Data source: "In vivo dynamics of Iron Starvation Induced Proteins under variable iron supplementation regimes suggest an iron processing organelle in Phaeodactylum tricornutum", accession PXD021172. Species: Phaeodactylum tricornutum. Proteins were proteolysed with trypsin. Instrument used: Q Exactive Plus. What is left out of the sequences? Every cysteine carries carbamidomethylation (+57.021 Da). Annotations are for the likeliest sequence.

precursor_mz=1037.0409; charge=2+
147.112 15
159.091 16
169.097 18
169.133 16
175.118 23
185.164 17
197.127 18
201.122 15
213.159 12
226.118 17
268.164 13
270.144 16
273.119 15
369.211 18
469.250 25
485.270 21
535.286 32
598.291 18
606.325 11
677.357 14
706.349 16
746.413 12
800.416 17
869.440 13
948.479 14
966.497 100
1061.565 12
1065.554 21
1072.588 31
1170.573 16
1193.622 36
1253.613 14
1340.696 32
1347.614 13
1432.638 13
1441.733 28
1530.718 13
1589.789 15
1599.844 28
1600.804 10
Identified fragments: 147.112 y1+, 469.250 y5+, 598.291 y6+, 869.440 y9+, 966.497 y10+, 1193.622 y13+, 1340.696 y14+, 1441.733 y15+, 213.159 b2+, 485.270 b5+, 948.479 y10-H2O+, 185.164 a2+, 169.133 int(VP-CO), 197.127 int(VP), 201.122 int(LS), 268.164 int(AVP), 273.119 int(SNA), 369.211 int(PSAI)
Match: VLSNAFTFGAVPSAIEHAGGK - 99%
PTMs: none
Chemical formula: C94H145N25O28
Calculated mass: 2072.0691 Da
Bond coverage: 10 of 20
Species: Phaeodactylum tricornutum
Order taken from the database: V1-L2, S3-A5, G9-V11, S13-I15, H17-G20